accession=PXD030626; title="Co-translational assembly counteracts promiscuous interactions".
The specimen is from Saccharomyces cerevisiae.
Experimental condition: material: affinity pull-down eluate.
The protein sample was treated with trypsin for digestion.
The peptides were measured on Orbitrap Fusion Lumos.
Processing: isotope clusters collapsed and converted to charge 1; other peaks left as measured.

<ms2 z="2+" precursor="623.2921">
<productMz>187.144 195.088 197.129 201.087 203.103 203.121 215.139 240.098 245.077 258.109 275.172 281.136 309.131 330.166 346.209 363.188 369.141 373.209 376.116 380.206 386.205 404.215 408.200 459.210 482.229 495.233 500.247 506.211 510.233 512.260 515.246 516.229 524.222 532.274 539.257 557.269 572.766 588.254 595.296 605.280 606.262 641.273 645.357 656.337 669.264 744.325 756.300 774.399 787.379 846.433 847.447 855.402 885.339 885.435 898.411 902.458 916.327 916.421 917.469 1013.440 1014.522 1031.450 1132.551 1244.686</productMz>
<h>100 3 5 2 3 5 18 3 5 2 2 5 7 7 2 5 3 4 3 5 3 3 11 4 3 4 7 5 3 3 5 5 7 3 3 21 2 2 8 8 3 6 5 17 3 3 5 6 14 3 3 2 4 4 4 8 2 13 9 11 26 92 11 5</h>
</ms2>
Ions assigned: {"363.188": "y(3)", "500.247": "y(4)", "557.269": "y(5)", "656.337": "y(6)", "787.379": "y(7)", "916.421": "y(8)", "1031.450": "y(9)", "516.229": "y(9)^2", "572.766": "y(10)^2", "215.139": "b(2)", "330.166": "b(3)", "459.210": "b(4)", "539.257": "y(5)-18", "898.411": "y(8)-18", "1013.440": "y(9)-18", "197.129": "b(2)-18", "187.144": "a(2)", "195.088": "int(GH)", "245.077": "int(DE)", "376.116": "int(DEM)"}
Top candidate: TIDEMVGHSEK - 0.99
Chemical formula: C51H84N14O20S
Monoisotopic mass: 1244.5707 Da
Matched intensity: 60%
Bond coverage: 8 of 10